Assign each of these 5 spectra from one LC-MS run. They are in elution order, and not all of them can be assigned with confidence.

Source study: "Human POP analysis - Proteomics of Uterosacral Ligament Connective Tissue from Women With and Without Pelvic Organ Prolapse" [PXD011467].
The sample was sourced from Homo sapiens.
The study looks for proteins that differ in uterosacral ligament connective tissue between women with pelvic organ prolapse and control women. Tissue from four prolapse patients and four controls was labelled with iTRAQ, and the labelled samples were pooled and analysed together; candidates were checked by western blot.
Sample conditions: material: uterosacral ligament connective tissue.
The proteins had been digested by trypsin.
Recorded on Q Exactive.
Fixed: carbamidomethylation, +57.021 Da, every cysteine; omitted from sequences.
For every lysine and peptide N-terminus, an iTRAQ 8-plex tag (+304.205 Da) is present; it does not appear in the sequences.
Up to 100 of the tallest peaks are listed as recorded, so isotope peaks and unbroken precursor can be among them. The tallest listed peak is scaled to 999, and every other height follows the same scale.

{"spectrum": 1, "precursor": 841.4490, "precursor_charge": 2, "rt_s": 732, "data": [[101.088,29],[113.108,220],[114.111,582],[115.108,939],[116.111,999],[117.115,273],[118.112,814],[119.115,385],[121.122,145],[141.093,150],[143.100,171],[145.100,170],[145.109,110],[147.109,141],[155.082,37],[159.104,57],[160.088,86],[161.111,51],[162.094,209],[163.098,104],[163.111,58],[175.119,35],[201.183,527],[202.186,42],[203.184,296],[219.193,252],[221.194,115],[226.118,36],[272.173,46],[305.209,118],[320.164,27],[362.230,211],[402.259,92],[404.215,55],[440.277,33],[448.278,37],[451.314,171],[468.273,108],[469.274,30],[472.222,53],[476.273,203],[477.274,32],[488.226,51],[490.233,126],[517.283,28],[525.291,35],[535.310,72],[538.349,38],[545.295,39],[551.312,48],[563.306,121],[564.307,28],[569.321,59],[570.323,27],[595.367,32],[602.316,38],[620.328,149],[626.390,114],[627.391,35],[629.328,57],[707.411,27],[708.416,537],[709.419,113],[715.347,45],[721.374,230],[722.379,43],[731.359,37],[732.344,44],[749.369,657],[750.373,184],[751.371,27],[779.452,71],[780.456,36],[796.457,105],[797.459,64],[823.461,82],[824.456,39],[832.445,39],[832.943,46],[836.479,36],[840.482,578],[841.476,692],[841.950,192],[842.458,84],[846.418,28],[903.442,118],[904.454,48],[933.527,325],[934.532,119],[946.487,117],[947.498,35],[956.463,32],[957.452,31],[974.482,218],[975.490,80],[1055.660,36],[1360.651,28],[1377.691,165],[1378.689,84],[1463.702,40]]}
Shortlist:
* GNSGEPGAP(ox)GSK: 90%
Mass error: -3.4 ppm; Taxon: Homo sapiens; Neutral mass: 1680.883 Da; Order taken from the database: none
Ions assigned: 113.108 reporter | 114.111 reporter | 115.108 reporter | 116.111 reporter | 117.115 reporter | 118.112 reporter | 119.115 reporter | 121.122 reporter | 155.082 int. PG | 226.118 int. PGA | 305.209 cleaved tag | 362.230 b_1 | 448.278 a_2 | 451.314 y_1 | 476.273 b_2 | 477.274 b_2+i | 535.310 a_3 | 538.349 y_2 | 545.295 b_3-18 | 563.306 b_3 | 564.307 b_3+i | 595.367 y_3 | 602.316 b_4-18 | 620.328 b_4 | 708.416 y_4 | 709.419 y_4+i | 721.374 a_5 | 722.379 a_5+i | 731.359 b_5-18 | 732.344 b_5-17 | 749.369 b_5 | 750.373 b_5+i | 751.371 b_5+2i | 779.452 y_5 | 780.456 y_5+i | 832.445 precursor-18^2 | 832.943 precursor-17^2 | 836.479 y_6 | 846.418 b_6 | 903.442 b_7 | 933.527 y_7 | 934.532 y_7+i | 946.487 a_8 | 947.498 a_8+i | 956.463 b_8-18 | 957.452 b_8-17 | 974.482 b_8 | 975.490 b_8+i

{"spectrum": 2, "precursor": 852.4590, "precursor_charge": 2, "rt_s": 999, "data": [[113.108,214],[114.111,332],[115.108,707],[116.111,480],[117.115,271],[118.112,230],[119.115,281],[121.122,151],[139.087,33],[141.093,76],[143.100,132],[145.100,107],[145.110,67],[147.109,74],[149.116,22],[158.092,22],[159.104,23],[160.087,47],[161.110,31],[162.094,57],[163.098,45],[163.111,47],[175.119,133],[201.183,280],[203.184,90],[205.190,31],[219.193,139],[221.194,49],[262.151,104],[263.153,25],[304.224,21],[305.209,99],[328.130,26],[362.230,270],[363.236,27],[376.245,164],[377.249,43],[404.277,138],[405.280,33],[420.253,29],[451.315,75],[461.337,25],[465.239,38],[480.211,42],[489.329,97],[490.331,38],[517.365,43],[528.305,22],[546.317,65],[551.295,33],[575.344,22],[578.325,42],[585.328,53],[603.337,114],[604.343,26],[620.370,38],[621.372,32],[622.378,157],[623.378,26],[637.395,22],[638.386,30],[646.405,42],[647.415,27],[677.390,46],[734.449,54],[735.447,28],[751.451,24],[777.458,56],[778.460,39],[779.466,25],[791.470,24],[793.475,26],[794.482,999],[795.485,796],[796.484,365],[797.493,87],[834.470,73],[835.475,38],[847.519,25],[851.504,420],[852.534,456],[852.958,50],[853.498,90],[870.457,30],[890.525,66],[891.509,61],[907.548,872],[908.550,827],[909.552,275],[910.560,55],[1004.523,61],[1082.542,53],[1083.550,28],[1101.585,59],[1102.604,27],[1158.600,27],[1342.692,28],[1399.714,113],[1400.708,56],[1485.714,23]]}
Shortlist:
* GPSGPP(ox)GPDGNK: 75%
* other: 25%
Neutral mass: 1702.903 Da
Ions assigned: 113.108 reporter | 114.111 reporter | 115.108 reporter | 116.111 reporter | 117.115 reporter | 118.112 reporter | 119.115 reporter | 121.122 reporter | 305.209 cleaved tag | 362.230 b_1 | 363.236 b_1+i | 451.315 y_1 | 528.305 b_3-18 | 546.317 b_3 | 551.295 y_8^2 | 575.344 a_4 | 585.328 b_4-18 | 603.337 b_4 | 604.343 b_4+i | 622.378 y_3 | 623.378 y_3+i | 834.470 y_5 | 835.475 y_5+i | 870.457 b_7 | 1004.523 y_7 | 1082.542 b_9 | 1083.550 b_9+i | 1101.585 y_8 | 1158.600 y_9 | 1342.692 y_11

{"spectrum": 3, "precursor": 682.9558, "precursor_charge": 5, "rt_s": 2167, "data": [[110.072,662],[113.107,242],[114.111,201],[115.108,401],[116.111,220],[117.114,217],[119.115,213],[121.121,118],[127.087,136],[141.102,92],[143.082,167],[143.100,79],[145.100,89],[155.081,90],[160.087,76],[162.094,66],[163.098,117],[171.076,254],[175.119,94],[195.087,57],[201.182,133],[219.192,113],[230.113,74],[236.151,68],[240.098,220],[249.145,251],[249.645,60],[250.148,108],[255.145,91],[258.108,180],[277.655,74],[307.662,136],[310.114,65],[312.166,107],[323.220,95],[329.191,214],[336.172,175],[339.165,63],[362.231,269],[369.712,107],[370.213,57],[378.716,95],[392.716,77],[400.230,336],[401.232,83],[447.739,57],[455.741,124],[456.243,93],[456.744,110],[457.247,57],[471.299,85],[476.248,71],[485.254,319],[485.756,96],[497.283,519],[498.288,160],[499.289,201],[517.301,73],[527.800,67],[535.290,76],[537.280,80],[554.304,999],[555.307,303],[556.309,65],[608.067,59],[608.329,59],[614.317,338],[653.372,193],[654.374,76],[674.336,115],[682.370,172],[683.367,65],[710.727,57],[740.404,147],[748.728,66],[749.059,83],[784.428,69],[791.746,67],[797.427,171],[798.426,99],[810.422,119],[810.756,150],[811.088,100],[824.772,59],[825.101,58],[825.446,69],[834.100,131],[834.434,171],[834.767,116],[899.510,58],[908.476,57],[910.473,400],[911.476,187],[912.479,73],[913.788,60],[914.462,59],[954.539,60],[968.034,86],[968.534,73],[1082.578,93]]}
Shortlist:
* VELMPLPPWQPVGEN(deam)FTLSCRVPGAGPR as its M+1 isotope: 45%
* VELMPLPPWQPVGENFTLSCRVPGAGPR as its M+2 isotope: 20%
* VELMPLPPWQ(deam)PVGENFTLSCRVPGAGPR as its M+1 isotope: 20%
* other: 15%
Either deamidation, or the instrument picked a heavier isotope.
Taxon: Homo sapiens; Neutral mass: 3409.743 Da (M+1 peak)
Ions assigned (best match): 113.107 reporter | 114.111 reporter | 115.108 reporter | 116.111 reporter | 117.114 reporter | 119.115 reporter | 121.121 reporter | 175.119 y_1 | 255.145 y_2-17 | 277.655 y_6^2 | 312.166 y_3-17 | 329.191 y_3 | 400.230 y_4 | 401.232 y_4+i | 485.254 y_9^2 | 485.756 y_9^2+i | 537.280 y_6-17 | 554.304 y_6 | 555.307 y_6+i | 556.309 y_6+2i | 653.372 y_7 | 654.374 y_7+i

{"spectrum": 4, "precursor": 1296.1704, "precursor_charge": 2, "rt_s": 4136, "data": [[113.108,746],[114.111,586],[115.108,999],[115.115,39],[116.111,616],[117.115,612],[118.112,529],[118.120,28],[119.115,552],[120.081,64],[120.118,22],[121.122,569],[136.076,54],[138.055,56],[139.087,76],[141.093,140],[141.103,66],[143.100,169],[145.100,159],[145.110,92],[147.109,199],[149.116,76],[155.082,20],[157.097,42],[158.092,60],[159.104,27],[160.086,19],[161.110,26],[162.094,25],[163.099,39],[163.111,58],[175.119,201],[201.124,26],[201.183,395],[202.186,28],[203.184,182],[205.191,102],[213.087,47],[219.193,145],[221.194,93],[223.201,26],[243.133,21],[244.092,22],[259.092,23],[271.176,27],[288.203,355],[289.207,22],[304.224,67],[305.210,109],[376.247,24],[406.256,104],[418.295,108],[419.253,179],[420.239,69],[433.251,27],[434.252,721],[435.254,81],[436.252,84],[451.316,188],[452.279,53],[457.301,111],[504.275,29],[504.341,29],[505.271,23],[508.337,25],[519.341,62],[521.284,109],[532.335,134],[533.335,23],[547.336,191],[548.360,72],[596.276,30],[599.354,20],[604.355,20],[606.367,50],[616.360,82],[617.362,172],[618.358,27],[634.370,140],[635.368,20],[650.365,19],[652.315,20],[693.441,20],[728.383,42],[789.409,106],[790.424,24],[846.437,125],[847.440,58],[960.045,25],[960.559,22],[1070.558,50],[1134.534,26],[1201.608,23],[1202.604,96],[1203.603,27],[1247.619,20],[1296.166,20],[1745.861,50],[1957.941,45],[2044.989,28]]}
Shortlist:
* EISPDTTLLDLQNN(deam)DISELR: 55%
* EISPDTTLLDLQN(deam)NDISELR: 35%
* EISPDTTLLDLQ(deam)NNDISELR: 10%
The fragments leave the site open.
Taxon: Homo sapiens; Neutral mass: 2590.326 Da
Ions assigned (best match): 113.108 reporter | 114.111 reporter | 115.108 reporter | 115.115 reporter | 116.111 reporter | 117.115 reporter | 118.112 reporter | 118.120 reporter | 119.115 reporter | 120.118 reporter | 121.122 reporter | 158.092 y_1-17 | 175.119 y_1 | 271.176 y_2-17 | 288.203 y_2 | 289.207 y_2+i | 305.210 cleaved tag | 406.256 a_1 | 434.252 b_1 | 435.254 b_1+i | 504.275 y_4 | 519.341 a_2 | 547.336 b_2 | 599.354 y_5-18 | 606.367 a_3 | 616.360 b_3-18 | 617.362 y_5 | 634.370 b_3 | 635.368 b_3+i | 846.437 b_5 | 847.440 b_5+i | 1070.558 y_19-18^2 | 1202.604 y_10 | 1203.603 y_10+i | 1296.166 precursor^2 | 1745.861 y_15 | 1957.941 y_17 | 2044.989 y_18

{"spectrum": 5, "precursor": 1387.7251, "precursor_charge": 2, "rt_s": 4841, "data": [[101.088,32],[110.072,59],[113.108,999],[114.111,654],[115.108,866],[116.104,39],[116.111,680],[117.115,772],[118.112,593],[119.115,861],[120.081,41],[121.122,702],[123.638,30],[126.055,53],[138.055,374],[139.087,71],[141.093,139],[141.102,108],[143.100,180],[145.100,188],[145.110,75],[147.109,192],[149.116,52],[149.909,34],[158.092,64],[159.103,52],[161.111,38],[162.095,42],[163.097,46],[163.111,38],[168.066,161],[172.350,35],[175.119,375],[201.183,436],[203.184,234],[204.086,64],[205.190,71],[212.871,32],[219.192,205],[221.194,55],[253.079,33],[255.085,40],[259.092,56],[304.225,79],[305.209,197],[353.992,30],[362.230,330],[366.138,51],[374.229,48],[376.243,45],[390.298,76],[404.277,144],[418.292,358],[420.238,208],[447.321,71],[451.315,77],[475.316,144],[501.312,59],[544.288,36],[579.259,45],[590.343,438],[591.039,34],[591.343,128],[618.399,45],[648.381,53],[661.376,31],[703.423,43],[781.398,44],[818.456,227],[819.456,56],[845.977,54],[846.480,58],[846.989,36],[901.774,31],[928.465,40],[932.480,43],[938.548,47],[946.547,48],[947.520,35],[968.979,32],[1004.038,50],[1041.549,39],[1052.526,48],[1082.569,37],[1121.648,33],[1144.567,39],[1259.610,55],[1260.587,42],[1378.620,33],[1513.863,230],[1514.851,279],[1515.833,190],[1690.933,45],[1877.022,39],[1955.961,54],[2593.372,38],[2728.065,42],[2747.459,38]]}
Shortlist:
* GLDLN(deam)GGPDDPLQQTGQLFGGLVR as its M+2 isotope: 90%
Taxon: Homo sapiens; Neutral mass: 2773.436 Da (M+2 peak); Order taken from the database: P8-D9, P11-T15, G16-L18, G20-V23
Ions assigned: 113.108 reporter | 114.111 reporter | 115.108 reporter | 116.104 reporter | 116.111 reporter | 117.115 reporter | 118.112 reporter | 119.115 reporter | 121.122 reporter | 158.092 y_1-17 | 175.119 y_1 | 305.209 cleaved tag | 362.230 b_1 | 447.321 a_2 | 475.316 b_2 | 501.312 y_5 | 590.343 b_3 | 591.343 b_3+i | 648.381 y_6 | 703.423 b_4 | 818.456 b_5 | 819.456 b_5+i | 932.480 b_7 | 946.547 y_9 | 968.979 y_19-18^2 | 1144.567 b_9 | 1259.610 b_10 | 1513.863 y_14